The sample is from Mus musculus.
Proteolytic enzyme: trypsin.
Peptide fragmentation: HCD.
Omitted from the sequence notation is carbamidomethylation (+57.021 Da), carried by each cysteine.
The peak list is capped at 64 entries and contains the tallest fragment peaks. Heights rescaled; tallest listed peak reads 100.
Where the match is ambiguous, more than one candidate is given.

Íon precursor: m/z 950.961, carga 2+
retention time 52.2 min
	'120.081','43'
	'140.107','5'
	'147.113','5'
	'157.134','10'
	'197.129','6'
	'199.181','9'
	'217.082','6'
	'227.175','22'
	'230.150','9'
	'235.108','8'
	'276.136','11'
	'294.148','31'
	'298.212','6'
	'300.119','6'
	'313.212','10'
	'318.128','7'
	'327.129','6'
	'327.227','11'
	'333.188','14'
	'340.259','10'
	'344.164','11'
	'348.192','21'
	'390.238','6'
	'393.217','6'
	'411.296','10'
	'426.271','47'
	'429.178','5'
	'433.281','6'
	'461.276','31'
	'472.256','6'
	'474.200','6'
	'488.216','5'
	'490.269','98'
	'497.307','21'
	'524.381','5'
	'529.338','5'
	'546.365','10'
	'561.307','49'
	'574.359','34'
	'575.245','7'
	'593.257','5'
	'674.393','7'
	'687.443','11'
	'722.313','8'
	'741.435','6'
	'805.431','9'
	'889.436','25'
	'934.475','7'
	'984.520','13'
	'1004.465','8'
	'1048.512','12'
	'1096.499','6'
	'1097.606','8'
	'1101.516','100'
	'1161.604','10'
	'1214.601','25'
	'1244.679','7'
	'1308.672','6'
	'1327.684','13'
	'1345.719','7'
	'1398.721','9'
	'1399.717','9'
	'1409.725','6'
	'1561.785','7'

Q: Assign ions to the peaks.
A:
mz,ion
147.113,y1
294.148,y2
393.217,y3
490.269,y4
561.307,y5
674.393,y6
805.431,y7
934.475,y8
1048.512,y9
1161.604,y10
1308.672,y11
1409.725,y12
276.136,b3
593.257,b6
1096.499,b10
230.150,y2-CH4SO
426.271,y4-CH4SO
472.256,y4-H2O
497.307,y5-CH4SO
741.435,y7-CH4SO
984.520,y9-CH4SO
1097.606,y10-CH4SO
1244.679,y11-CH4SO
1345.719,y12-CH4SO
1561.785,y14-CH4SO
474.200,b5-H2O
575.245,b6-H2O
722.313,b7-H2O
300.119,internal SET-H2O
318.128,internal SET
344.164,internal PVM(+15.99)
488.216,internal LNEM
120.081,imm. F

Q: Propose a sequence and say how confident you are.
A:
- AGFSETFLNEMIAPVM(+15.99)K, 0.99

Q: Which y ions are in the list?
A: y1, y2, y3, y4, y5, y6, y7, y8, y9, y10, y11 and y12.

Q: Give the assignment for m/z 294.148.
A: What appears at m/z 294.148 is y2, namely the last 2 residues (MK), charge 1+.

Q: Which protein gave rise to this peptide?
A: Prenylcysteine oxidase 1 (Pcyox1, Q9CQF9), residues 206 to 222.